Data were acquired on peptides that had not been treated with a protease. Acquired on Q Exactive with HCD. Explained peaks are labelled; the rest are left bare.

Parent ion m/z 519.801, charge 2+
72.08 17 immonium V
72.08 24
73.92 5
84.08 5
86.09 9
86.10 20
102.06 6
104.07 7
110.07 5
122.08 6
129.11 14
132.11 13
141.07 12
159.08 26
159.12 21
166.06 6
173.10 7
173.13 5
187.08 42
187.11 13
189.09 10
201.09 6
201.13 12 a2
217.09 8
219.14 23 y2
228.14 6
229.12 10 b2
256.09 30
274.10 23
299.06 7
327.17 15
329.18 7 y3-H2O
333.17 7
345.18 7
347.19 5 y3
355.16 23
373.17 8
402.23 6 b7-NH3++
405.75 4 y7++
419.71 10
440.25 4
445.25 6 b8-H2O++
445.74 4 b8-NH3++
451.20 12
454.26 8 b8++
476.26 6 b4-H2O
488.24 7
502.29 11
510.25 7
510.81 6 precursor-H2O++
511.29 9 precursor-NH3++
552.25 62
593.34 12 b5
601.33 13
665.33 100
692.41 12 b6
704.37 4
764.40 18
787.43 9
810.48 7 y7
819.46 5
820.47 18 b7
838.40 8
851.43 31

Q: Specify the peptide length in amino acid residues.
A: 9 amino acid residues.

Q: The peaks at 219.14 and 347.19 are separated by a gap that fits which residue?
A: Peak-to-peak difference 128.05; matches glutamine (Q), residue mass 128.06.

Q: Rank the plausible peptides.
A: VEKHVVQSI, confident, 99%
Likely interfering peptide: GESVITREM[Oxidation], 2+, precursor 519.25. Ions: 274.10 = b3 | 373.17 = b4 | 451.20 = y3 | 552.25 = y4 | 665.33 = y5 | 764.40 = y6 | 851.43 = y7